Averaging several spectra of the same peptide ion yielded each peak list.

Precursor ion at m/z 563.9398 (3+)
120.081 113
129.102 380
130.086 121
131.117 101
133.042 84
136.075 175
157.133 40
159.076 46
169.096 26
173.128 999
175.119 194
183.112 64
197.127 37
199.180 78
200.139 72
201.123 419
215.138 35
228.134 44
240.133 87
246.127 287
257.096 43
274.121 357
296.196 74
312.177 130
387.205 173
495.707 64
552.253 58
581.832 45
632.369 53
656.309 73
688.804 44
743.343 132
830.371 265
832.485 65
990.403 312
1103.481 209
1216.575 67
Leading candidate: SLLC[Carbamidomethyl]LLC[Carbamidomethyl]SSSQEHR
Assignment confidence: 99%
Also possible: none close
Modified residues: carbamidomethylation on C4 and carbamidomethylation on C7
Chemical formula: C68H116N22O24S2
Explained intensity: 72%
Cleavages seen: 10 of 13
Residues whose order the peaks leave open: S1-L2, S10-E12
Peak identities:
- 175.119: y1
- 312.177: y2
- 656.309: y5
- 743.343: y6
- 830.371: y7
- 990.403: y8
- 495.707: y8++
- 1103.481: y9
- 552.253: y9++
- 1216.575: y10
- 688.804: y11++
- 201.123: b2
- 183.112: b2-H2O
- 296.196: b3-H2O
- 173.128: a2
- 246.127: int. LC[Carbamidomethyl]-CO
- 274.121: int. LC[Carbamidomethyl]
- 387.205: int. LLC[Carbamidomethyl]
- 133.042: C(cam) immonium

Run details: Species of origin: Homo sapiens. Fragmented using HCD.